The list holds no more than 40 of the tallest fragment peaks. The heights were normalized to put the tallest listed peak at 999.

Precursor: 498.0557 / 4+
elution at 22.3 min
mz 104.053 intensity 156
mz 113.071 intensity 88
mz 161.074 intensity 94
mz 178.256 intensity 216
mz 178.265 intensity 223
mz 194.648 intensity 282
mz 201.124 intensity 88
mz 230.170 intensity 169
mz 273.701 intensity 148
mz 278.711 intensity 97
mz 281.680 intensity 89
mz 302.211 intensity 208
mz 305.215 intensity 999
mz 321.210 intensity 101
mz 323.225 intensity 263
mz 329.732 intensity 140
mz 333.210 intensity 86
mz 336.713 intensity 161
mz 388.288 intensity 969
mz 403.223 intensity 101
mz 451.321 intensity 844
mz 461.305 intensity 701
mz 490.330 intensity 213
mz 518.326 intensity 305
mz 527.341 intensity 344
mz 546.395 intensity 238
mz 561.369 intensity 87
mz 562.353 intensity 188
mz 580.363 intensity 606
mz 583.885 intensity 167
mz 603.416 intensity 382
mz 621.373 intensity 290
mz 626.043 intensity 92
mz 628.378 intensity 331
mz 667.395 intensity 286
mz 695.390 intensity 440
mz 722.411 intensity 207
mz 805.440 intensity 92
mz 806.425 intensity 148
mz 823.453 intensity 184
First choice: LK(+304.21)GMK(+304.21)QDEK(+304.21), 0.99
Elemental formula: C69[13C]21H156N16[15N]6O24S; Mass error: +1.3 ppm; Explained intensity: 57%; Protein: Myosin-binding protein C, cardiac-type (Mybpc3, O70468); Position in protein: 348-356; Taxon: Mus musculus; Order not fixed by the main ion series: none
Matched peaks: tag ion (305.215); y1 (451.321); y2 (580.363); y3 (695.390); b3 (603.416); y5^2+ (628.378); internal K(+304.21)GM (621.373); b2 (546.395); internal K(+304.21)G (490.330); b3^2+ (302.211); y7^2+ (722.411); y2-H2O (562.353); y4 (823.453); b5^2+ (583.885); imm. M (104.053); b2^2+ (273.701); y4-NH3 (806.425); y4-H2O^2+ (403.223); y8^3+ (626.043); y4-H2O (805.440); y2-H2O^2+ (281.680); internal K(+304.21)Q (561.369)

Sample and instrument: Sample species: Mus musculus. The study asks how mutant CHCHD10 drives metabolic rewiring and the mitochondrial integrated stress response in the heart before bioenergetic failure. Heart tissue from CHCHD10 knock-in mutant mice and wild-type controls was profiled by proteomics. Recorded for this sample: material: heart. Peptides were generated by digestion with trypsin. MS2 spectra: HCD, acquired on Orbitrap Fusion Lumos.